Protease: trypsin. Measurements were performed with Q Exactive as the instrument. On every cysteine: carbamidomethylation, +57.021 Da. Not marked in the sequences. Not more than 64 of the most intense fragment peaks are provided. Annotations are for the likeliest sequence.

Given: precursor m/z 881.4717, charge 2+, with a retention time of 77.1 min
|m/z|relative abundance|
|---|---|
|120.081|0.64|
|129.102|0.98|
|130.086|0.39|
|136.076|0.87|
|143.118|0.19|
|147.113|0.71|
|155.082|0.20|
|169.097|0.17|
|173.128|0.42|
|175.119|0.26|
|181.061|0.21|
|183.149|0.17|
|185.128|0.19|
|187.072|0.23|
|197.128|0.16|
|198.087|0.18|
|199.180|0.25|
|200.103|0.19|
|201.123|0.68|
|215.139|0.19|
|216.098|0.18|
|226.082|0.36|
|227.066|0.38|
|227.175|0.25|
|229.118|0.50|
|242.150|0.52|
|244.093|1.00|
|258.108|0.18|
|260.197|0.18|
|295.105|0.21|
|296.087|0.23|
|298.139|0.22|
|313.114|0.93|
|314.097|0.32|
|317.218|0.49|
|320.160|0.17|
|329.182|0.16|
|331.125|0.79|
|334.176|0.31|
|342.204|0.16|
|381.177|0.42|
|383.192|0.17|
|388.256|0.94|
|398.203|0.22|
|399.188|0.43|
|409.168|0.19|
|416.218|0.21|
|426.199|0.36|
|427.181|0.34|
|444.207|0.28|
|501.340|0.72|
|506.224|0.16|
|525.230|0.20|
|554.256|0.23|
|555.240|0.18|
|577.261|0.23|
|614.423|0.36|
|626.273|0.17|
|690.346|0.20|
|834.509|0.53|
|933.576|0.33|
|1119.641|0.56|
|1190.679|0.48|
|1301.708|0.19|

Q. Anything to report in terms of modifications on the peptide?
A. No, none.

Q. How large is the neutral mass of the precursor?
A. The value is 1760.929 Da, the product of (m/z − 1.00728) and 2.

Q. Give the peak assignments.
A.
129.102  y1-H2O
130.086  y1-NH3
136.076  imm Y
147.113  y1
173.128  internal SL-CO
185.128  internal IA
187.072  internal GE
199.180  internal II-CO
200.103  internal QA
201.123  internal SL
216.098  a2
226.082  b2-H2O
227.066  b2-NH3
227.175  internal II
229.118  internal EV
242.150  internal LQ
244.093  b2
258.108  internal AGE
260.197  y2
313.114  b3-H2O
314.097  b3-NH3
317.218  y3
320.160  internal VGY
329.182  internal SLQ
331.125  b3
334.176  internal GYI
388.256  y4
426.199  b4-H2O
427.181  b4-NH3
444.207  b4
501.340  y5
554.256  b5-H2O
555.240  b5-NH3
614.423  y6
626.273  b6-NH3
834.509  y8
933.576  y9
1119.641  y11
1190.679  y12
1301.708  y13-NH3

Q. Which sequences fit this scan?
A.
* QDSLQAGEVGYIIAGIK (99%)